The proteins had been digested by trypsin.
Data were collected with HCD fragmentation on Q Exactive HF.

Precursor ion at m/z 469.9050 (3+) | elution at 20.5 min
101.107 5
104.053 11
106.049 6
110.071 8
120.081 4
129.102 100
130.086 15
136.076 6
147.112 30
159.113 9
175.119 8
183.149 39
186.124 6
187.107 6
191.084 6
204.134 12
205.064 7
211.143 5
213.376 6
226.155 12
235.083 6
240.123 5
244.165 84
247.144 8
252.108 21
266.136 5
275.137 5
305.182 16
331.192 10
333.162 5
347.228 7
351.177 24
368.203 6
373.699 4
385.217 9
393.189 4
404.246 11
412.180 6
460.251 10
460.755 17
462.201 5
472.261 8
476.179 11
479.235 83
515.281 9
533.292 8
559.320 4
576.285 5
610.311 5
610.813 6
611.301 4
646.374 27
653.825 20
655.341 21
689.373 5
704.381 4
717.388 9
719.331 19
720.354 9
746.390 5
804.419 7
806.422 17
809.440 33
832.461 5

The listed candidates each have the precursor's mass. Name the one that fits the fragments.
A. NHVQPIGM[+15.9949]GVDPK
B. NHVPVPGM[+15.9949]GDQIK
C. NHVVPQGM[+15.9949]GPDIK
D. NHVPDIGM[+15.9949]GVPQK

A; NHVQPIGM[+15.9949]GVDPK. Matched ions (b and y): 12 for A, 3 for B, 3 for C and 3 for D.

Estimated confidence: 99%
Fragment assignments: 129.102: y1-H2O | 244.165: y2 | 479.235: b4 | 147.112: y1 | 351.177: b3 | 252.108: b2 | 655.341: y7-CH4SO | 719.331: y7 | 130.086: y1-NH3 | 226.155: y2-H2O | 104.053: immonium M | 515.281: y5 | 110.071: immonium H | 235.083: b2-NH3 | 576.285: b5 | 746.390: b7 | 101.107: immonium K | 333.162: b3-H2O | 689.373: b6 | 240.123: b4^2+ | 373.699: b7^2+